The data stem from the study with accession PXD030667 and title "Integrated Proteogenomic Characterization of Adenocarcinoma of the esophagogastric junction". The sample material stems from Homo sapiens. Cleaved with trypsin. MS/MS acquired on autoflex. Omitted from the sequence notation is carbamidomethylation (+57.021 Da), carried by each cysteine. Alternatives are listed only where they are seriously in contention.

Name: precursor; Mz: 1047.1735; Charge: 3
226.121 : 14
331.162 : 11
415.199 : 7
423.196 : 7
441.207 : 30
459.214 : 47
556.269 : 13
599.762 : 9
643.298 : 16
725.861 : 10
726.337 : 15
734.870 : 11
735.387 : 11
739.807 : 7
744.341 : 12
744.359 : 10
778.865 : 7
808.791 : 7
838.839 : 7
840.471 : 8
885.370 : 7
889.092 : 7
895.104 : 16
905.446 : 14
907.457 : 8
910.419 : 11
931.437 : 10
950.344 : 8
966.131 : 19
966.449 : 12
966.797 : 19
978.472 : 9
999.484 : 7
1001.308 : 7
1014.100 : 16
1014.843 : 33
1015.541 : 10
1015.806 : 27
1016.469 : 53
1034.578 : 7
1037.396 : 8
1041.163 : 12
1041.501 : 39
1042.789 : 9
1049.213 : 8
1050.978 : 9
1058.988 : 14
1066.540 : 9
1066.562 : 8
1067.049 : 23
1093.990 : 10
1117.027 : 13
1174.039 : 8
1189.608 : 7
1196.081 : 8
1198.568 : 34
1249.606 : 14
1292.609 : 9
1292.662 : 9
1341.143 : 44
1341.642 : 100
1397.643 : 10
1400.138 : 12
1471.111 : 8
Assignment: GSVSQPSTPS[+79.9663]PPKPTGIFQTSANSSFEPVK
Match confidence: 0.80
Measured neutral mass: 3138.499 Da
Fragment assignments: 1341.642 y25(2+) 13C | 459.214 b5 | 1341.143 y25(2+) | 1041.501 precursor-NH3(3+) | 1198.568 y22(2+) | 441.207 b5-H2O | 643.298 b7 | 726.337 b8-H2O | 905.446 y17(2+) | 226.121 b3-H2O | 556.269 b6 | 1117.027 b22(2+) | 1041.163 precursor-H2O(3+) | 331.162 b4 | 910.419 b10-H3PO4 | 744.359 b8 | 1292.609 y24(2+) | 978.472 y9 | 907.457 y8 | 1174.039 b23(2+) | 1066.562 y20(2+)